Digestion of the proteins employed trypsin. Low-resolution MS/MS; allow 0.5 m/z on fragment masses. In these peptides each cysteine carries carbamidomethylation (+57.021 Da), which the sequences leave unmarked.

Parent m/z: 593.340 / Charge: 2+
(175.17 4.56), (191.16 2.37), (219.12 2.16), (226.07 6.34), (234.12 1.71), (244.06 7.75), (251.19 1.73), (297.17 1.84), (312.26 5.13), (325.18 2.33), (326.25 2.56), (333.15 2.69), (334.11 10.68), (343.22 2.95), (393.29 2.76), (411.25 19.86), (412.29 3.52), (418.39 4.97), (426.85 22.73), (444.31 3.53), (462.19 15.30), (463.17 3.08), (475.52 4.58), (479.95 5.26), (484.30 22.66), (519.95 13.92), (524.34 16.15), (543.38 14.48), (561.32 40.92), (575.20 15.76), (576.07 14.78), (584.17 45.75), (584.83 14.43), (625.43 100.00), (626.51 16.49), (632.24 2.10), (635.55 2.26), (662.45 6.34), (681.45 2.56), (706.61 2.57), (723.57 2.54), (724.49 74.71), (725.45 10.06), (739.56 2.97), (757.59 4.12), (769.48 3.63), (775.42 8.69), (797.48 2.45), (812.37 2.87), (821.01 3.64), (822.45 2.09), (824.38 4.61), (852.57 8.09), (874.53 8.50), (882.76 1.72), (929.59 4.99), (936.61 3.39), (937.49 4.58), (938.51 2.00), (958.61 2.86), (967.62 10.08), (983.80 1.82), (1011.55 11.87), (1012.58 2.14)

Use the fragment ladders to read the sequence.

The precursor m/z of 593.340 at charge 2+ translates to a neutral mass of 1184.665 Da.

y-ion series, C-terminus onward, starting at 19.018 (water plus a proton):
y1 175.17: +156.15 = R
y2 312.26: +137.09 = H
y3 411.25: +98.99 = V
y4 524.34: +113.09 = L/I
y5 625.43: +101.09 = T
y6 724.49: +99.06 = V
y7 852.57: +128.08 = K/Q
y8 967.62: +115.05 = D
From the final y ion to the full peptide (MH+): 218.05 = a gap that fits A + F, or A + M(+15.99), or M + S (order open)

b series, N-terminal residue first, counted from a proton (1.007):
b2 219.12: +218.11 = a gap that fits A + F, or A + M(+15.99), or M + S (order open)
b3 334.11: +114.99 = D
b4 462.19: +128.08 = K/Q
b5 561.32: +99.13 = V
b6 662.45: +101.13 = T
b7 775.42: +112.97 = L/I
b8 874.53: +99.11 = V
b9 1011.55: +137.02 = H
Delta mass, final b ion to full peptide (MH+ minus water): 156.11 = R

Partial sequence: [gap 218.11]D(K/Q)VTLVHR. Read L as L or I.

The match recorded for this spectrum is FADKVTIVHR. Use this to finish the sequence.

The gap of 218.11 is FA, calculated 218.106.
The peptide's calculated mass is 1184.667 Da.

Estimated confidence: 99%
Annotation: y_1 175.17, a_2 191.16, b_2 219.12, y_2 312.26, b_3 334.11, y_3-18 393.29, y_3 411.25, y_3+i 412.29, y_7^2 426.85, b_4-18 444.31, b_4 462.19, b_4+i 463.17, y_8^2 484.30, y_9^2 519.95, y_4 524.34, b_5-18 543.38, b_5 561.32, p-18^2 584.17, y_5 625.43, y_5+i 626.51, b_6 662.45, y_6 724.49, y_6+i 725.45, b_7-18 757.59, b_7 775.42, y_7 852.57, b_8 874.53, y_8 967.62, b_9 1011.55, b_9+i 1012.58